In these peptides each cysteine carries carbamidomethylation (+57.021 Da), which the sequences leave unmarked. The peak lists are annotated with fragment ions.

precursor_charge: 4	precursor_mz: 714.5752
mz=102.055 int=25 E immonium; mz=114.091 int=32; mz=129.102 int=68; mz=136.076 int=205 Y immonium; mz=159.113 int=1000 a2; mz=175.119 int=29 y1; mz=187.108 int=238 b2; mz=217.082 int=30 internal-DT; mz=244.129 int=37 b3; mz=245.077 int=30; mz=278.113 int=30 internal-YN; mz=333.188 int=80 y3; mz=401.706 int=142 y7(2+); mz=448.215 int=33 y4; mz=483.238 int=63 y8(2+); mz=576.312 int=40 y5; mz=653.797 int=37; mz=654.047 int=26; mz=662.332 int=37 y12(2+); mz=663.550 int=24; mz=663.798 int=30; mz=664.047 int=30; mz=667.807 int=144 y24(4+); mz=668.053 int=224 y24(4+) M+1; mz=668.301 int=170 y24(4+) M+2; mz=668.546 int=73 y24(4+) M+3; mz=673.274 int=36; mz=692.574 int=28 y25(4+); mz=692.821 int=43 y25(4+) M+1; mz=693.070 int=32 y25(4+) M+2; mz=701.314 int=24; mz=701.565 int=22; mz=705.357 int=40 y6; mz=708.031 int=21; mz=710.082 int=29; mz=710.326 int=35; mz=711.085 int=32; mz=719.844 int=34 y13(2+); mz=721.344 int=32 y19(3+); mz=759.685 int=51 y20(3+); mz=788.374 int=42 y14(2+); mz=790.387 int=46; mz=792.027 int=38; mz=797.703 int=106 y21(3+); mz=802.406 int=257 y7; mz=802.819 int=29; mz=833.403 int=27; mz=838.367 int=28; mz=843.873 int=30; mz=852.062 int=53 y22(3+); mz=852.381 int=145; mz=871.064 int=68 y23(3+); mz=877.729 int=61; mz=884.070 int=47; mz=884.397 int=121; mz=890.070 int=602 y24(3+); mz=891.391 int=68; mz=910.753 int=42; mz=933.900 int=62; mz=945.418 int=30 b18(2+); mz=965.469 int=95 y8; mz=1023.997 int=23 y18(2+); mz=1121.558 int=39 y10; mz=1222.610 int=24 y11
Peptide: SVGGYNDDTNKQHDTTGVYPEKDTGR at M+1
Reliability: 45%
Other contenders: SVGGYN(deam)DDTNKQHDTTGVYPEKDTGR (35%)
A deamidated peptide is hard to tell from a heavier isotope of the unmodified one.
Measured neutral mass: 2854.272 Da (M+1 peak)

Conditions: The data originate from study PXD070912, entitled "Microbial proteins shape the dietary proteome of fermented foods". Metaproteomic survey of 17 fermented foods, each analysed in triplicate, to measure how much microbial protein contributes to the food proteome. This subset holds three tempeh runs. Sample conditions: material: tempeh; extract: SDS lysate, S-Trap tryptic peptides. The digestion used trypsin. Instrument: Orbitrap Exploris 480 (fragmentation by HCD).